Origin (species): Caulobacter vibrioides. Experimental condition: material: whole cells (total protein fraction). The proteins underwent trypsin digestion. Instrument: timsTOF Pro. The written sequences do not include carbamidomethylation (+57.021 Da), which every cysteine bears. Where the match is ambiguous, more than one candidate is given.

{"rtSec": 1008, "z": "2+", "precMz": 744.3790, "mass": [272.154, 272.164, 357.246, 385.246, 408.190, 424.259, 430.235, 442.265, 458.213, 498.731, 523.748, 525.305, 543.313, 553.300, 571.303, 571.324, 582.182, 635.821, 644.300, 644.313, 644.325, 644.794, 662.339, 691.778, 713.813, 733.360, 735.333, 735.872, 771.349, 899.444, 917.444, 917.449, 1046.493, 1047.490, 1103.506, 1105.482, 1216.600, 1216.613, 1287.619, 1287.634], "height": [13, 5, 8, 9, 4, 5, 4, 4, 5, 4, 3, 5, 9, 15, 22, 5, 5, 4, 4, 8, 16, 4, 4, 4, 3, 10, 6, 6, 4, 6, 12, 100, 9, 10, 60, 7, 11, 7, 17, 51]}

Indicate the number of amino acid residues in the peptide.
The peptide has 14 residues.

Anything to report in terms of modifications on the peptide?
No, there is none to report.

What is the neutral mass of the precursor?
Take the m/z, subtract 1.00728, multiply what remains by 2, and you get 1486.743 Da.

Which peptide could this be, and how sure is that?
{"TVAIGEPSAEMVQR": 0.99}

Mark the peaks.
mz,ion
272.16,b3
357.25,a4
385.25,b4
424.26,b5-H2O
442.27,b5
523.75,y9(2+)
543.31,a6
553.30,b6-H2O
571.30,b6
635.82,y12-NH3(2+)
644.31,y5-H2O
644.33,y12(2+)
662.34,y5
733.36,y6
735.87,precursor-NH3(2+)
899.44,y8-H2O
917.45,y8
1046.49,y9
1047.49,y9 isotope
1103.51,y10
1216.60,y11
1287.63,y12

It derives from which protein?
X-Pro aminopeptidase (B7Z12_15805, A0A258CZT2), residues 420 to 433.

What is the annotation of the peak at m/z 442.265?
m/z 442.265 corresponds to b5, i.e. the first 5 residues (TVAIG), charge 1+.

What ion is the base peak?
Ion y8 is the peak at m/z 917.449: the last 8 residues (PSAEMVQR), charge 1+.

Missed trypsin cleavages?
The peptide contains none.